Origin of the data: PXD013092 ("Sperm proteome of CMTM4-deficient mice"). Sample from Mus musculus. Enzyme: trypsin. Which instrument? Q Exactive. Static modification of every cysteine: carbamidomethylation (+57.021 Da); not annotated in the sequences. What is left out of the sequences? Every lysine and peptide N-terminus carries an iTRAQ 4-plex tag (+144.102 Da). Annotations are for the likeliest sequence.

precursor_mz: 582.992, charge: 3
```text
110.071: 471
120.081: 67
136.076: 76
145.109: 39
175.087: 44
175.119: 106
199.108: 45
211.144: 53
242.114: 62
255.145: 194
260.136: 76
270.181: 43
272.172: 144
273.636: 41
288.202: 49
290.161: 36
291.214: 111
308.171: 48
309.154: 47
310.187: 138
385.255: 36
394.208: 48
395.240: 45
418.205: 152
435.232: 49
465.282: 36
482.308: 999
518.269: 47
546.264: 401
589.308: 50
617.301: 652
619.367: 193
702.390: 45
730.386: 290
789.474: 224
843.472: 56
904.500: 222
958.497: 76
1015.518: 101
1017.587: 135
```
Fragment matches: {"110.071": "imm. H", "145.109": "tag ion", "175.119": "y1", "211.144": "internal PL", "255.145": "y2-NH3", "260.136": "b1", "272.172": "y2", "308.171": "internal GLH", "310.187": "y5++", "385.255": "y3", "395.240": "y7++", "418.205": "b3", "465.282": "y4-NH3", "482.308": "y4", "518.269": "a4", "546.264": "b4", "589.308": "a5", "617.301": "b5", "619.367": "y5", "702.390": "a6", "730.386": "b6", "789.474": "y7", "843.472": "b7", "904.500": "y8", "958.497": "b8", "1015.518": "b9", "1017.587": "y9"}
Peptide: DSAQALLDGLHPLPR
Assignment confidence: firm, 99%
Modified residues: only the fixed ones | Molecular formula: C74[13C]3H127N22[15N]O23 | Share of listed intensity explained: 88% | Backbone bonds with an ion: 13 of 14 | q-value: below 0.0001 | From protein: Dynein axonemal heavy chain 17 (Dnah17, Q69Z23) | Location: 208-222 | Species: Mus musculus | Residues the ladder does not order: S2-A3